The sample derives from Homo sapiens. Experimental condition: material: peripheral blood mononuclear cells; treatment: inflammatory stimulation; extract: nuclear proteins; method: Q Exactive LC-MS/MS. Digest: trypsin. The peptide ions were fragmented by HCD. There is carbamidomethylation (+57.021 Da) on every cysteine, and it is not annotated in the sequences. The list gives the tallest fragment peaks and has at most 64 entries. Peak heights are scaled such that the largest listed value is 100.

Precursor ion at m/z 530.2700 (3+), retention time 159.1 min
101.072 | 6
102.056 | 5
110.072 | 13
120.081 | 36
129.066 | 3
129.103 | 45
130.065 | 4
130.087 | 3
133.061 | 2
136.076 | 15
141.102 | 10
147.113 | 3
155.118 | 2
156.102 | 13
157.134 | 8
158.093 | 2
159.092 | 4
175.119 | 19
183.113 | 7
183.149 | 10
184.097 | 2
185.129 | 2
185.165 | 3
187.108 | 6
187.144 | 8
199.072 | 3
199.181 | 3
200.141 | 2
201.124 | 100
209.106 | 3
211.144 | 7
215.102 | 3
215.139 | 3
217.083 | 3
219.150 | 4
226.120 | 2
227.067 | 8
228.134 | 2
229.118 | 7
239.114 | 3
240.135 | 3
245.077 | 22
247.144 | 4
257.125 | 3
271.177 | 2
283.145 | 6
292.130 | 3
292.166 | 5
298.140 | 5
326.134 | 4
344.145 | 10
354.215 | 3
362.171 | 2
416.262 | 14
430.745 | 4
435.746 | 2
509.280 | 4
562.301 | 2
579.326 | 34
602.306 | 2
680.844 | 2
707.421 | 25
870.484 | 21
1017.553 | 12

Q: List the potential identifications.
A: DIEDVFYKYGAIR
Certainty: confident

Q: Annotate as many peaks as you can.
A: {"175.119": "y1", "416.262": "y4", "579.326": "y5", "707.421": "y6", "354.215": "y6++", "870.484": "y7", "435.746": "y7++", "1017.553": "y8", "509.280": "y8++", "680.844": "y11++", "229.118": "b2", "158.093": "y1-NH3", "271.177": "y2-NH3", "562.301": "y5-NH3", "201.124": "a2", "101.072": "internal-GA-CO", "129.066": "internal-GA", "157.134": "internal-AI-CO", "185.129": "internal-AI", "187.108": "internal-DV-CO", "215.102": "internal-DV", "217.083": "internal-ED-CO", "219.150": "internal-VF-CO", "227.067": "internal-ED-H2O", "245.077": "internal-ED", "247.144": "internal-VF", "292.130": "internal-YGA", "292.166": "internal-YK", "326.134": "internal-EDV-H2O", "344.145": "internal-EDV", "362.171": "internal-DVF", "102.056": "imm(E)", "120.081": "imm(F)", "136.076": "imm(Y)"}

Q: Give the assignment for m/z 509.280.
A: The m/z 509.280 peak is y8++, meaning the last 8 residues (FYKYGAIR), charge 2+.

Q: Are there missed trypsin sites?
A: 1, on the C-terminal side of K8.